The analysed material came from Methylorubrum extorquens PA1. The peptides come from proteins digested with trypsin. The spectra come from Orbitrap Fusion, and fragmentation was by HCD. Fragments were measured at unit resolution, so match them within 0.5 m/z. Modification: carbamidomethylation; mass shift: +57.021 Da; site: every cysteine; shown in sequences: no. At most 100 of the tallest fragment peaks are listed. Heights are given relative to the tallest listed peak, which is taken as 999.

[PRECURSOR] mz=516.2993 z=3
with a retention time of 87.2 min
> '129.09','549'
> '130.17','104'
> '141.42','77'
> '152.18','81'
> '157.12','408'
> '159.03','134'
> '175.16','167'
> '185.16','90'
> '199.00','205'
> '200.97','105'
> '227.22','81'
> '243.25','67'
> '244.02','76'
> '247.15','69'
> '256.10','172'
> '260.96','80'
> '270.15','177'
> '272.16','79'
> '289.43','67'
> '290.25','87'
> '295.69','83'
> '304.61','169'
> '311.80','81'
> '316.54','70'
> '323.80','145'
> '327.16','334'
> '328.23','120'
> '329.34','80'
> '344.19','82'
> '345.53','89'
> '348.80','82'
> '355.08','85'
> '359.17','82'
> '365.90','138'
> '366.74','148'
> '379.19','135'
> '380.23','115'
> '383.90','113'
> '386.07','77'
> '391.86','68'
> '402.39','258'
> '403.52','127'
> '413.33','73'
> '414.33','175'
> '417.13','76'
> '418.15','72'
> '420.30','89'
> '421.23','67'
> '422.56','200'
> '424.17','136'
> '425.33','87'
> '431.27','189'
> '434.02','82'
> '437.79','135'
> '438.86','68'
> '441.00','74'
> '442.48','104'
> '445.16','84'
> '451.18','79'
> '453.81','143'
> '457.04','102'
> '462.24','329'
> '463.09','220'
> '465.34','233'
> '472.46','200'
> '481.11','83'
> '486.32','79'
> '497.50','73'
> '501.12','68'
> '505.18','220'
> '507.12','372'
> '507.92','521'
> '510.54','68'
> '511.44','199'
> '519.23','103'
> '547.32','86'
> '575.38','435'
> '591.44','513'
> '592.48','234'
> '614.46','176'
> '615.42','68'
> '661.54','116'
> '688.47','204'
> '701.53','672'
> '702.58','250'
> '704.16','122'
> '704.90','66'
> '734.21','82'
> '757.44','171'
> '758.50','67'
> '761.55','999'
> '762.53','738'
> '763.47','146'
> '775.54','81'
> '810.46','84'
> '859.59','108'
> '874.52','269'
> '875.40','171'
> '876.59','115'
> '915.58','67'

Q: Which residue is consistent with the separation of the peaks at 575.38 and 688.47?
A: The residue mass of leucine or isoleucine (L/I) is 113.08, which matches the gap of 113.09.

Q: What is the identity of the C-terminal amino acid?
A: K, lysine.

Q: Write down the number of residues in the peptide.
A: Residues: 16.

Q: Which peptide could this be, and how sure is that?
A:
1. LPGYSGLSASVLAALK - probable

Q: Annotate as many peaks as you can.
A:
129.09 y1-H2O
243.25 y2-NH3
402.39 y4
413.33 b4-H2O
431.27 b4
497.50 y5-H2O
507.92 b11-H2O 2+
547.32 a6
575.38 b6
614.46 y6
615.42 y6 iso1
688.47 b7
701.53 y7
702.58 y7 iso1
757.44 b8-H2O
758.50 b8-H2O iso1
775.54 b8
859.59 y9
915.58 b10-H2O

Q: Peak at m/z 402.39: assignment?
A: m/z 402.39: y4, the last 4 residues (AALK), charge 1+.

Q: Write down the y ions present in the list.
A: y4, y6, y7 and y9.

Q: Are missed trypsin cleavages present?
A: Zero missed sites.